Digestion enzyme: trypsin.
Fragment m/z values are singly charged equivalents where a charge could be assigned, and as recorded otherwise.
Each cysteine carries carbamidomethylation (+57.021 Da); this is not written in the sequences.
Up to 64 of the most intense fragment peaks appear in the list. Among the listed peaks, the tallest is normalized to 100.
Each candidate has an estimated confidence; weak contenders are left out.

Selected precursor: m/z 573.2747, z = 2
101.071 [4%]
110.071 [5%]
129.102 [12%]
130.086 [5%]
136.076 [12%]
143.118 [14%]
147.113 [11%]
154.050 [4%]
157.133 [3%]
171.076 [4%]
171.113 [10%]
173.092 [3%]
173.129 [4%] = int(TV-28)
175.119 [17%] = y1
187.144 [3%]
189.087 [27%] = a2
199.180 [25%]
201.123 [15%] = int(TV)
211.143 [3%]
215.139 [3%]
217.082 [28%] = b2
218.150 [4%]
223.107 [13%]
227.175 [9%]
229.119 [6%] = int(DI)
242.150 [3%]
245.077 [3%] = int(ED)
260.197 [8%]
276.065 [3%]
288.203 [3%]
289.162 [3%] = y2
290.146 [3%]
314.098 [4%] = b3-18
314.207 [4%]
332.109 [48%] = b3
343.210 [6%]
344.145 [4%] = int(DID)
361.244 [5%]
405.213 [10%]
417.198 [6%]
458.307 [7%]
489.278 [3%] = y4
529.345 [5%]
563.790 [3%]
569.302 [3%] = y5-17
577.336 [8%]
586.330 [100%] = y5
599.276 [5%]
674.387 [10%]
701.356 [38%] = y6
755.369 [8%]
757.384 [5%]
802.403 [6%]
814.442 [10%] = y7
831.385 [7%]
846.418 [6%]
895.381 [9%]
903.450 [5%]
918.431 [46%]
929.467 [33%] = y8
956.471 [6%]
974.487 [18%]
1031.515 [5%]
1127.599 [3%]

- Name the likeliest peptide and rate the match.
  SEDIDPTVNR [99%]

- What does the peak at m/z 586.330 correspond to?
  The m/z 586.330 peak is y5, meaning the last 5 residues (PTVNR), charge 1+.